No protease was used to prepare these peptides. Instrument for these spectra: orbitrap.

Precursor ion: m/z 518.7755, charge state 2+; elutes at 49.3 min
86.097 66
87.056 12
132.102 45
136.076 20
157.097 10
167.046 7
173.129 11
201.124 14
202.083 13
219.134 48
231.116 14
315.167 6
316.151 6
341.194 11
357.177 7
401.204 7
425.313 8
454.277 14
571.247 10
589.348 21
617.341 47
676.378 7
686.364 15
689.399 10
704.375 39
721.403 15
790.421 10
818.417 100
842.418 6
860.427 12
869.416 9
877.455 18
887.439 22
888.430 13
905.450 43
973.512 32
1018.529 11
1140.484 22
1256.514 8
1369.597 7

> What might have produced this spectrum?
SPRIYSNSL (high)

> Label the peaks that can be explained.
132.102 [y1], 219.134 [y2], 341.194 [b3], 454.277 [b4], 617.341 [b5], 704.375 [b6], 818.417 [b7], 905.450 [b8], 201.124 [y2-H2O], 315.167 [y3-H2O], 316.151 [y3-NH3], 686.364 [b6-H2O], 401.204 [b7-NH3++], 887.439 [b8-H2O], 888.430 [b8-NH3], 157.097 [a2], 589.348 [a5], 676.378 [a6], 790.421 [a7], 877.455 [a8], 202.083 [SN internal], 86.097 [Imm-L/I], 87.056 [Imm-N], 136.076 [Imm-Y]

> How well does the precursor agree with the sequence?
We calculate m/z 518.7747, so the error is +1.5 ppm.

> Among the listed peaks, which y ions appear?
y1 and y2.

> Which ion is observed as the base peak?
You are looking at b7 at m/z 818.417, which corresponds to the first 7 residues (SPRIYSN), charge 1+.